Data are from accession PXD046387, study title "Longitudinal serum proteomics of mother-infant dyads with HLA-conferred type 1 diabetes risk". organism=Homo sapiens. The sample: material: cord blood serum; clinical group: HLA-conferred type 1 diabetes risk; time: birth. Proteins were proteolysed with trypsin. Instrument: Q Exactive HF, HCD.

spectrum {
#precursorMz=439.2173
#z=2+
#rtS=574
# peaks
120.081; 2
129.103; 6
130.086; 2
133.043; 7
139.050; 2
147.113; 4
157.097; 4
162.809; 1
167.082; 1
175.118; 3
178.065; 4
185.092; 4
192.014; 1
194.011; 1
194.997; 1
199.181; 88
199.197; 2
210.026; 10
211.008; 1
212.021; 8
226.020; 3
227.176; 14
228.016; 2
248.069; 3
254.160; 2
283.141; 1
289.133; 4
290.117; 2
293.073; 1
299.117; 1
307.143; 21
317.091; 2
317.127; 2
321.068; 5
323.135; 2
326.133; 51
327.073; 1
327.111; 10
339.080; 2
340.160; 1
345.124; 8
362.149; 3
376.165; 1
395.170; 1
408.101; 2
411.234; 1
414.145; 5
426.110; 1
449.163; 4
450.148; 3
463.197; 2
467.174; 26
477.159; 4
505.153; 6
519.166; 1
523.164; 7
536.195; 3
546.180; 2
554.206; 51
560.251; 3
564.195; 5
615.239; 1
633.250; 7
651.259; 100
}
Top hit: IIPSC[+57.0215]C[+57.0215]K [0.99]
PTMs: carbamidomethylation on C5 and carbamidomethylation on C6
Chemical formula: C36H64N10O11S2
Cleavages seen: 5 of 6
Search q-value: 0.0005
Protein match: Alpha-fetoprotein (AFP, P02771)
Protein positions: 188-194
Protein's organism: Homo sapiens
Residues the ladder does not order: none
Annotated peaks: y(1)+ +K = 147.113; y(2)+ +C[+57.0215] = 307.143; y(3)+ +C[+57.0215] = 467.174; y(4)+ +S = 554.206; y(5)+ +P = 651.259; y(5)++ = 326.133; b(2)+ +II = 227.176; y(1)-H2O+ = 129.103; y(1)-NH3+ = 130.086; y(2)-H2O+ = 289.133; y(2)-NH3+ = 290.117; y(3)-H2O+ = 449.163; y(3)-NH3+ = 450.148; y(4)-H2O+ = 536.195; y(5)-H2O+ = 633.250; y(5)-H2O++ = 317.127; a(2)+ = 199.181; PS-CO internal = 157.097; PS-H2O internal = 167.082; PS internal = 185.092; SC[+57.0215] internal = 248.069; C[+57.0215]C[+57.0215]-CO internal = 293.073; C[+57.0215]C[+57.0215] internal = 321.068; PSC[+57.0215]-H2O internal = 327.111; PSC[+57.0215] internal = 345.124; SC[+57.0215]C[+57.0215] internal = 408.101; PSC[+57.0215]C[+57.0215] internal = 505.153; immonium C(cam) = 133.043